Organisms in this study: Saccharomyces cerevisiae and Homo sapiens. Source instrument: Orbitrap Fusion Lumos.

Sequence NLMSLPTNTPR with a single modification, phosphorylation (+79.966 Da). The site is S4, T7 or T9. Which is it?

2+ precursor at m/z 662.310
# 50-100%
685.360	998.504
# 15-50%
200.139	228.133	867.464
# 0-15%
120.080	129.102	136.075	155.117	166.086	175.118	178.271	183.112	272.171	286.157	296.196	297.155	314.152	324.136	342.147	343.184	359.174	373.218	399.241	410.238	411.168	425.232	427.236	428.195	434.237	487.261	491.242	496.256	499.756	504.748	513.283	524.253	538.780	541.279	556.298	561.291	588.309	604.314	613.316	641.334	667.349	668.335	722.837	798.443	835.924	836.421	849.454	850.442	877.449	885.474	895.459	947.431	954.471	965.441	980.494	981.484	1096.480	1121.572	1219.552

When tested against y6++ at 343.184, y6 at 685.360 and y7 at 798.443, the placement at S4 holds and the placement at T7 does not. On the basis of y6++ at 343.184, y6 at 685.360 and y7 at 798.443, the site that fits is S4, not T9. The modification is located at S4, i.e. NLMS(ph)LPTNTPR.

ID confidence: 99%
Labelled peaks: 175.118 y1 | 200.139 a2 | 228.133 b2 | 272.171 y2 | 342.147 b3-NH3 | 343.184 y6++ | 359.174 b3 | 373.218 y3 | 428.195 b4-H3PO4 | 434.237 y8-H3PO4++ | 487.261 y4 | 499.756 y9-H3PO4++ | 541.279 b5-H3PO4 | 556.298 y10-H3PO4++ | 588.309 y5 | 613.316 precursor-H3PO4++ | 667.349 y6-H2O | 668.335 y6-NH3 | 685.360 y6 | 798.443 y7 | 867.464 y8-H3PO4 | 947.431 y8-H2O | 954.471 b9-H3PO4 | 965.441 y8 | 998.504 y9-H3PO4 | 1096.480 y9